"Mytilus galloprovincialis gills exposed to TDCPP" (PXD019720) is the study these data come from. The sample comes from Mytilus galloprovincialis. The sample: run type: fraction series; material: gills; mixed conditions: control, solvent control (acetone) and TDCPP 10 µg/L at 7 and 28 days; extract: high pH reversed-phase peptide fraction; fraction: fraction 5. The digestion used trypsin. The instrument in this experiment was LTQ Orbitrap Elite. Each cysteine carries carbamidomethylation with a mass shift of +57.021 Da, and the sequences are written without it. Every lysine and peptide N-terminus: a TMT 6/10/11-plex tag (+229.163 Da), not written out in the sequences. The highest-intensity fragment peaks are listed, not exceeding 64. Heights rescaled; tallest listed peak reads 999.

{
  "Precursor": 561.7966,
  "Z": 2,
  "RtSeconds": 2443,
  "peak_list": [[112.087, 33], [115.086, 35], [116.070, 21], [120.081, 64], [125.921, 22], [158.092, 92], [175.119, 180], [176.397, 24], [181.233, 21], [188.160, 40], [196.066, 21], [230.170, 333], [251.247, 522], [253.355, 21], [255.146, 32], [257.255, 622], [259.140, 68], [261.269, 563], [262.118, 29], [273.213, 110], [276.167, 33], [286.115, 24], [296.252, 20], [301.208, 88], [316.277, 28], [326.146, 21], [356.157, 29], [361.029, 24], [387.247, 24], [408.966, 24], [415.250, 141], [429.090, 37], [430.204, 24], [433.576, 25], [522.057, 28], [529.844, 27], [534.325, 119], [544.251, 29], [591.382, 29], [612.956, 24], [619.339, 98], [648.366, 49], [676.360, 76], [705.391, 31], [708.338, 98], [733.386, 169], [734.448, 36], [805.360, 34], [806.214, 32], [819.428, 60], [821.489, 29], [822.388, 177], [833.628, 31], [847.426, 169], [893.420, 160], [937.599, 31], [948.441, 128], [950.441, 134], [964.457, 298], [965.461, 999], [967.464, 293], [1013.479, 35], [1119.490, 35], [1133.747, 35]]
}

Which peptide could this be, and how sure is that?
ANFGGGNTR
Assignment confidence: very strong, 99%

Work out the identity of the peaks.
y1 +R (175.119), y2 +T (276.167), y7 (708.338), y8 +N (822.388), b1 +A (301.208), b2 +N (415.250), b4 +FG (619.339), b5 +G (676.360), b6 +G (733.386), b7 +N (847.426), y1-NH3 (158.092), y2-NH3 (259.140), y4-NH3 (430.204), y6-NH3 (544.251), y8-NH3 (805.360), a1 (273.213), a3 (534.325), a5 (648.366), a6 (705.391), a7 (819.428), int. FGG (262.118), int. GGGN (286.115), R-NH3 immonium (112.087), F immonium (120.081), whole tag (230.170)

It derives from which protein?
EGF-like domain-containing protein (MGAL_10B091762, A0A8B6FPC9), residues 45 to 53.

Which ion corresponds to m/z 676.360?
m/z 676.360: b5, the first 5 residues (ANFGG), charge 1+.

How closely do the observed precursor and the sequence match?
The calculated m/z equals 561.7963; accordingly, the error equals +0.5 ppm.

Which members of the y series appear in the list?
y1, y2, y7 and y8.